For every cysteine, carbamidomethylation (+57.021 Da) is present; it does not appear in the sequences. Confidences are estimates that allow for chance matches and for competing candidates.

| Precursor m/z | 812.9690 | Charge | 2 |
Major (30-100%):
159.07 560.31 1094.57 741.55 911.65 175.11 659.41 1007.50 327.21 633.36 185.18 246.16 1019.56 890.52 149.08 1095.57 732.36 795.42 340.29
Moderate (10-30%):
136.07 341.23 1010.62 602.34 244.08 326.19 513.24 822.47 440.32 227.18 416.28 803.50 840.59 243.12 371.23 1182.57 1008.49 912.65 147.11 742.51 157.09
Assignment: LETAAEVAVPLDLKR
Match confidence: firm, 99%
Modified residues: none
Formula: C72H125N19O23
Precursor error: +2.4 ppm
Bonds covered: 8 of 14
Protein's organism: Trypanosoma brucei
Observed mass: 1623.923 Da
Ions assigned:
- y1, 175.11
- y3, 416.28
- y6, 741.55
- y7, 840.59
- y8, 911.65
- y9, 1010.62
- b2, 243.12
- b11, 1094.57
- y1-H2O, 157.09
- y4-H2O, 513.24
- y7-H2O, 822.47
- b3-H2O, 326.19
- y6 iso1, 742.51
- y8 iso1, 912.65
- b11 iso1, 1095.57

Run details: The sample was prepared from Trypanosoma brucei. Conditions of this sample: strain: procyclic form 29-13; material: mitochondrial extract; extract: streptavidin pulldown of biotinylated proteins; genotype: RESC8-TurboID, RESC14 RNAi. Protein digestion was performed with trypsin. Peptides were fragmented with HCD and the spectra were recorded on Orbitrap Fusion Lumos. Fragment m/z values are accurate only to about 0.5.